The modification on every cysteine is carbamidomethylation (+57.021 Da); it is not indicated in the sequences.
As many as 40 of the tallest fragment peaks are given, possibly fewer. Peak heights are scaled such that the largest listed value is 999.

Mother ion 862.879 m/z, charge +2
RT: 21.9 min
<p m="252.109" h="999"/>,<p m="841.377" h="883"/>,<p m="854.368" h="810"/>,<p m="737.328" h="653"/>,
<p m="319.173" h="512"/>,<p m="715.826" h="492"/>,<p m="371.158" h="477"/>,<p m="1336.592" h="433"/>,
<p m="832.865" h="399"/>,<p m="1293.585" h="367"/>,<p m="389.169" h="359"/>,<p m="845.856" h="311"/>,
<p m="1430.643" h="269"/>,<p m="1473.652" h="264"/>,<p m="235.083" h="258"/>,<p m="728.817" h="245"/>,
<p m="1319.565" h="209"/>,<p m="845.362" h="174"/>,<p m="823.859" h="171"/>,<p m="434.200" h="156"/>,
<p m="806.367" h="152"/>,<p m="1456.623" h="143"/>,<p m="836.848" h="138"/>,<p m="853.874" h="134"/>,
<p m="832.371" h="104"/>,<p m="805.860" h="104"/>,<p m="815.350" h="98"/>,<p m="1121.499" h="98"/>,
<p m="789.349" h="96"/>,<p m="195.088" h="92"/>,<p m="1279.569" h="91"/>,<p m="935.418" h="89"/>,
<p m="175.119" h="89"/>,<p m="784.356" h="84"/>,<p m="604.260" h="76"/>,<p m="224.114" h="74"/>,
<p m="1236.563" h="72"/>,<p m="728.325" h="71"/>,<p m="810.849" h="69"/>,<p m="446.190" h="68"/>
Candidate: NHHGSAWEQSR[Deamidated]DGSR (prob. 90%)
Modified residues: citrullination on R11; Theoretical neutral mass: 1723.7411 Da; Explained intensity: 65%; Bond coverage: 9 of 14; Protein match: Filaggrin (FLG, P20930); Position in protein: 320-334; Neutral mass: 1723.743 Da; Residues whose order the peaks leave open: S5-A6, E8-R11, G13-S14
Interpreted peaks: 175.119 = y1 | 319.173 = y3 | 434.200 = y4 | 935.418 = y8 | 1121.499 = y9 | 1279.569 = y11 | 1336.592 = y12 | 1473.652 = y13 | 737.328 = y13^2+ | 805.860 = y14^2+ | 252.109 = b2 | 389.169 = b3 | 446.190 = b4 | 604.260 = b6 | 789.349 = y7-NH3 | 1319.565 = y12-NH3 | 1456.623 = y13-NH3 | 728.325 = y13-H2O^2+ | 728.817 = y13-NH3^2+ | 235.083 = b2-NH3 | 371.158 = b3-H2O | 224.114 = a2 | 853.874 = parent-H2O^2+ | 854.368 = parent-NH3^2+ | 195.088 = int(HG) | 806.367 = y14^2+ 13C

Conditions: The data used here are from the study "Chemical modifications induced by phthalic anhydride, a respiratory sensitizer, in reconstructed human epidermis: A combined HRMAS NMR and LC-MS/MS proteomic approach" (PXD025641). The sample was taken from Homo sapiens. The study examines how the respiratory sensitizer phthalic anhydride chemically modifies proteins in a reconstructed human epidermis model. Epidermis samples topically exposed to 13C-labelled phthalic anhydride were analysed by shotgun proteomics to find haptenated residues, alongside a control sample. Recorded for this sample: material: reconstructed human epidermis. Digestion enzyme: trypsin. For these measurements the instrument was Q Exactive HF.